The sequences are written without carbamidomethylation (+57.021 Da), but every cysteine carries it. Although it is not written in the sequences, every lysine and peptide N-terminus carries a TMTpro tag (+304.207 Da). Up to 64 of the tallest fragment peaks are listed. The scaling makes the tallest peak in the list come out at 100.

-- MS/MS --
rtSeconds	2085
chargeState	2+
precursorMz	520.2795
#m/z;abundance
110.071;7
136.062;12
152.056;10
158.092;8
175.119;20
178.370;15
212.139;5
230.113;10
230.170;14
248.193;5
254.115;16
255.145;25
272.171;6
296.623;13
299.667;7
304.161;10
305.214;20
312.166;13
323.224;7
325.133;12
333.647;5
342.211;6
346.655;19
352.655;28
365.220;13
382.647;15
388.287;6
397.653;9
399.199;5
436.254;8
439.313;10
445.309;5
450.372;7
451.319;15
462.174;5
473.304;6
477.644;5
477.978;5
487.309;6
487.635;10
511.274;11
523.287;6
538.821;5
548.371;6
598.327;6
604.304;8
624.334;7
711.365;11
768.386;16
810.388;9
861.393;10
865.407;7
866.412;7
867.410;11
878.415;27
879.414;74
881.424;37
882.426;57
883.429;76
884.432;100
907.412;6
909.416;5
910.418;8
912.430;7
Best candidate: MSTSGPR
P(correct): 99%
Also possible: n/a
Modified residues: only the fixed ones
Precursor mass error: -0.8 ppm
Bond coverage: 6 of 6
Protein match: Keratin, type II cytoskeletal 8 (Krt8, P11679)
Position in protein: 12-18
Explained peaks: 175.119 y1 +R, 272.171 y2 +P, 604.304 y6, 436.254 b1 +M, 523.287 b2 +S, 624.334 b3 +T, 711.365 b4 +S, 768.386 b5 +G, 158.092 y1-NH3, 255.145 y2-NH3, 312.166 y3-NH3, 399.199 y4-NH3, 511.274 prec-H2O++, 305.214 intact tag

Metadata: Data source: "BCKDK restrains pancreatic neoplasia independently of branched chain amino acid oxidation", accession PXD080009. The specimen is from Mus musculus. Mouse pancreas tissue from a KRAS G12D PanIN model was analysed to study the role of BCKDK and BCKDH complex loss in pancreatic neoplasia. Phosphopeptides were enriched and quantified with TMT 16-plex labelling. Sample details: material: pancreas tissue; extract: phosphopeptide enrichment (Fe-NTA). Proteolysis: trypsin. Recorded with HCD fragmentation (instrument: Orbitrap Fusion Lumos).